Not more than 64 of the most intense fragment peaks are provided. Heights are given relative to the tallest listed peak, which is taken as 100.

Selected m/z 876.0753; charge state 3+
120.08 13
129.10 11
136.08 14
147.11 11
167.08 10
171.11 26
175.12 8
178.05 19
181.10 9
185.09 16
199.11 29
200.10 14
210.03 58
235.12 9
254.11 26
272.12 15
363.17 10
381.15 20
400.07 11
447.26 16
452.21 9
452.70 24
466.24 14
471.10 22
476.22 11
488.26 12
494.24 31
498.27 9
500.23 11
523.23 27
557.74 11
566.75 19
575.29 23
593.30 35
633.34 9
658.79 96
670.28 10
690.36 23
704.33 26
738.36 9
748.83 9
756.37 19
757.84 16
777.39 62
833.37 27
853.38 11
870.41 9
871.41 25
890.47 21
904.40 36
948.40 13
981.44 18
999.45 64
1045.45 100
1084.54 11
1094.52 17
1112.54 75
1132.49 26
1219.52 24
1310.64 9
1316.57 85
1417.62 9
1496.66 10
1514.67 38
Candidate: EGGHIVYDQLPTPSSPDESENQAR
Certainty: confident
Other possibilities: none in contention
PTMs: none; Calculated monoisotopic mass: 2625.1943 Da; Precursor error: +3.7 ppm; Explained intensity: 72%; From protein: Arginase-2, mitochondrial (ARG2, P78540); Precursor neutral mass: 2625.204 Da
Explained peaks:
mz,ion
136.08,Y immonium
167.08,int. PS-18
171.11,int. PT-28
175.12,y1
181.10,int. PT-18
185.09,int. PS
199.11,int. PT
200.10,int. QA
254.11,int. PSS-18
272.12,int. PSS
381.15,b4
466.24,a5
476.22,b5-18
488.26,y4
494.24,b5
500.23,b9(2+)
523.23,y9(2+)
557.74,y10-18(2+)
566.75,y10(2+)
575.29,b6-18
593.30,b6
658.79,y12(2+)
704.33,y6
738.36,b7-18
748.83,y14-18(2+)
756.37,b7
757.84,y14(2+)
833.37,y7
853.38,b8-18
948.40,y8
981.44,b9-18
999.45,b9
1045.45,y9
1084.54,a10
1094.52,b10-18
1112.54,b10
1132.49,y10
1219.52,y11
1310.64,b12
1316.57,y12
1417.62,y13
1496.66,y14-18
1514.67,y14

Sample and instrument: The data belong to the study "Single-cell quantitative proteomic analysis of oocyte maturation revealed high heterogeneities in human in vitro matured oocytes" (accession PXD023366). Organism(s): Homo sapiens. Conditions of this sample: material: oocyte (single cell); time: metaphase II; treatment: in vitro maturation. Cleaved with trypsin. These are HCD spectra acquired on Q Exactive HF.